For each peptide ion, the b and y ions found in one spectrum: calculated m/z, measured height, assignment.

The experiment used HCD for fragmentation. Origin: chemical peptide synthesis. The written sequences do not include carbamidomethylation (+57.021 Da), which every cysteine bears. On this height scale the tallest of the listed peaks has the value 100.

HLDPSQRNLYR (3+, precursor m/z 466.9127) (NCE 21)
175.119	1	y1
251.150	7	b2
366.177	30	b3
517.281	100	y8(2+)
574.794	16	y9(2+)
612.810	2	b10(2+)
631.336	14	y10(2+)

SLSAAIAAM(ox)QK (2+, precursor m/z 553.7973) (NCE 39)
147.113	68	y1
201.123	100	b2
275.171	35	y2
288.155	28	b3
359.193	7	b4
422.207	50	y3
430.230	12	b5
493.244	50	y4
564.281	83	y5
677.365	39	y6
748.402	34	y7
819.439	10	y8
906.471	24	y9

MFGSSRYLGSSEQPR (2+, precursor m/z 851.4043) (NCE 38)
175.119	44	y1
272.172	56	y2
279.116	38	b2
336.138	25	b3
400.230	50	y3
616.305	19	y5
640.323	6	y11(2+)
666.303	25	b6
703.337	19	y6
712.350	12	y13(2+)
760.358	100	y7
785.884	6	y14(2+)
829.366	6	b7
873.442	62	y8
942.450	12	b8
999.472	12	b9
1036.506	81	y9
1086.504	12	b10
1173.536	6	b11
1302.578	75	b12
1430.637	38	b13

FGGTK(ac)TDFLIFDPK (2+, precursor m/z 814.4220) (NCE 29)
147.113	4	y1
205.097	7	b2
244.166	100	y2
262.119	7	b3
359.193	15	y3
363.166	5	b4
506.261	24	y4
533.272	7	b5
619.345	17	y5
633.342	7	y10(2+)
634.320	3	b6
683.866	8	y11(2+)
712.377	2	y12(2+)
732.429	10	y6
740.888	2	y13(2+)
749.346	5	b7
879.497	11	y7
896.415	3	b8
994.524	25	y8
1009.499	6	b9
1095.572	53	y9
1122.583	5	b10
1265.678	16	y10
1269.651	1	b11
1384.678	5	b12
1423.747	2	y12
1480.768	2	y13

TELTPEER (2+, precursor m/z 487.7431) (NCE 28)
175.119	3	y1
231.098	80	b2
265.632	10	y4(2+)
304.162	9	y2
316.156	2	y5(2+)
344.182	15	b3
433.204	1	y3
445.229	9	b4
530.257	70	y4
631.305	52	y5
744.389	100	y6
873.431	4	y7

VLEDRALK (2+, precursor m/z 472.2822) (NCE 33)
147.113	30	y1
213.160	15	b2
244.171	2	y4(2+)
260.197	3	y2
301.685	1	y5(2+)
331.234	2	y3
366.206	2	y6(2+)
422.748	29	y7(2+)
457.229	1	b4
487.335	13	y4
602.362	22	y5
613.330	3	b5
684.367	9	b6
731.405	100	y6
797.452	14	b7
844.489	56	y7

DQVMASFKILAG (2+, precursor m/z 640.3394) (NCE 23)
147.076	33	y2
244.093	100	b2
260.160	7	y3
343.161	69	b3
454.221	13	b8(2+)
474.202	17	b4
545.239	11	b5
567.305	13	b10(2+)
602.823	30	b11(2+)
648.408	11	y6
735.440	34	y7
806.477	31	y8
937.518	55	y9
1020.518	31	b9
1036.586	31	y10
1133.602	27	b10

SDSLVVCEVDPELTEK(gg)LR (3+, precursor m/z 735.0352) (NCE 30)
175.119	10	y1
203.066	25	b2
288.203	7	y2
290.098	33	b3
380.719	1	y5(2+)
403.182	32	b4
437.261	3	y6(2+)
502.251	25	b5
530.341	13	y3
550.309	48	y8(2+)
601.319	8	b6
607.822	8	y9(2+)
659.383	19	y4
721.878	3	y11(2+)
760.431	49	y5
801.893	17	y12(2+)
851.427	11	y13(2+)
873.515	28	y6
890.392	2	b8
900.962	5	y14(2+)
989.461	1	b9
1002.558	11	y7
1099.611	100	y8
1214.638	41	y9
1313.706	14	y10
1442.749	8	y11
1602.779	3	y12

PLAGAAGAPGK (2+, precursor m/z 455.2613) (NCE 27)
147.113	3	y1
204.134	4	y2
211.144	43	b2
282.181	14	b3
301.187	52	y3
339.203	5	b4
372.224	3	y4
406.735	2	y10(2+)
410.240	5	b5
429.246	8	y5
481.277	3	b6
500.283	10	y6
538.298	3	b7
571.320	6	y7
609.336	6	b8
628.341	30	y8
699.378	100	y9
812.462	25	y10

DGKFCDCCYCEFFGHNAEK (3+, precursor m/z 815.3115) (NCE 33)
147.113	34	y1
276.155	6	y2
301.151	9	b3
328.162	5	y6(2+)
347.193	16	y3
362.142	8	b6(2+)
401.696	6	y7(2+)
448.219	38	b4
461.235	51	y4
475.230	7	y8(2+)
539.751	5	y9(2+)
598.294	30	y5
608.250	36	b5
655.316	100	y6
723.277	39	b6
802.384	100	y7
861.329	8	y13(2+)
883.307	23	b7
918.842	6	y14(2+)
949.453	71	y8
998.858	8	y15(2+)
1043.338	26	b8
1072.392	15	y16(2+)
1078.495	54	y9
1206.401	19	b9
1238.526	46	y10

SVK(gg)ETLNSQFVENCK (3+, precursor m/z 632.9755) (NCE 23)
147.113	7	y1
187.108	36	b2
307.143	6	y2
325.152	5	y5(2+)
398.687	15	y6(2+)
421.186	16	y3
429.246	9	b3
443.735	9	b7(2+)
462.716	3	y7(2+)
487.251	14	b8(2+)
506.232	11	y8(2+)
550.229	51	y4
558.288	8	b4
563.253	11	y9(2+)
624.815	26	b10(2+)
649.297	65	y5
659.336	7	b5
674.349	5	b11(2+)
772.420	17	b6
796.366	91	y6
855.909	100	y13(2+)
886.463	15	b7
924.424	14	y7
973.495	7	b8
1011.456	11	y8
1101.553	14	b9
1248.622	6	b10

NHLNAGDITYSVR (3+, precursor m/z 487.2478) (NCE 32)
175.119	17	y1
252.109	30	b2
262.645	2	y4(2+)
274.187	5	y2
275.640	4	b5(2+)
313.169	2	y5(2+)
361.219	39	y3
361.664	2	b7(2+)
365.193	25	b3
468.730	3	b9(2+)
479.236	22	b4
524.283	77	y4
550.273	14	b5
607.295	11	b6
625.330	100	y5
722.322	72	b7
738.414	9	y6
835.406	11	b8
853.441	5	y7
910.463	2	y8